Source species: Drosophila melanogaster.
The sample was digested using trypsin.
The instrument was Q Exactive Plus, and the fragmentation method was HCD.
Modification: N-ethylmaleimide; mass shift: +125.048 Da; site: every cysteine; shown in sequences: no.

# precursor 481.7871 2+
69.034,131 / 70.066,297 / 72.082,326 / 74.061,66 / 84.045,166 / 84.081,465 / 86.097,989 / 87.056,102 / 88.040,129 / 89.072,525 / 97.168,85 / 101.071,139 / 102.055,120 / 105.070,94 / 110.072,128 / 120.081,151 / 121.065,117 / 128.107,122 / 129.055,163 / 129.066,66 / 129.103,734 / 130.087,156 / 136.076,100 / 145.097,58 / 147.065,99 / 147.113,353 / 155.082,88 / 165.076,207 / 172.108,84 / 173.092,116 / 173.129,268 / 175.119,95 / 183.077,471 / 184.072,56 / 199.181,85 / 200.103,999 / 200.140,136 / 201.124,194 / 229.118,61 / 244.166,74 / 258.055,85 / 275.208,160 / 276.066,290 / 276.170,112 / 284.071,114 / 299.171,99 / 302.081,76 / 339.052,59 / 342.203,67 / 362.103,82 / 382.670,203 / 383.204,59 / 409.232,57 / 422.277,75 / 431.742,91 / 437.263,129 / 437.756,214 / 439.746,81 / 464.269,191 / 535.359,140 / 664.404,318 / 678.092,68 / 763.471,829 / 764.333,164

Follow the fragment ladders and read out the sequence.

For precursor m/z 481.7871 and charge 2+: neutral mass 961.560 Da.

In the y series, reading runs from the C-terminus and begins at water plus a proton (19.018):
y1 147.113: +128.095 = K
y2 275.208: +128.095 = K
y3 422.277: +147.069 = F
y4 535.359: +113.082 = L/I
y5 664.404: +129.045 = E
y6 763.471: +99.067 = V
The whole peptide (MH+) lies 199.10 above the last y ion, matching a gap that could be A + Q

We read the b series from the N-terminus, starting from a proton (1.007):
b2 200.103: +199.096 = a gap that could be A + Q
b3 299.171: +99.068 = V

Sequence with mass gaps: <gap 199.096>VELFKK. L stands for leucine or isoleucine, which have the same mass.

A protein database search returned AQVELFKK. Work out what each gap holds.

199.096: AQ, 199.096 by calculation
Total: 961.560 Da calculated, 961.560 Da from the precursor.

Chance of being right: 99%
Assigned peaks:
mz,ion
147.11,y1
275.21,y2
422.28,y3
535.36,y4
664.40,y5
763.47,y6
200.10,b2
299.17,b3
129.10,y1-H2O
130.09,y1-NH3
437.26,y7-H2O^2+
437.76,y7-NH3^2+
183.08,b2-NH3
172.11,a2
201.12,int VE-CO
229.12,int VE
276.17,int FK
342.20,int VEL
72.08,imm. V
84.05,imm. E-H2O
84.08,imm. K-NH3
86.10,imm. L/I
101.07,imm. Q
102.06,imm. E
120.08,imm. F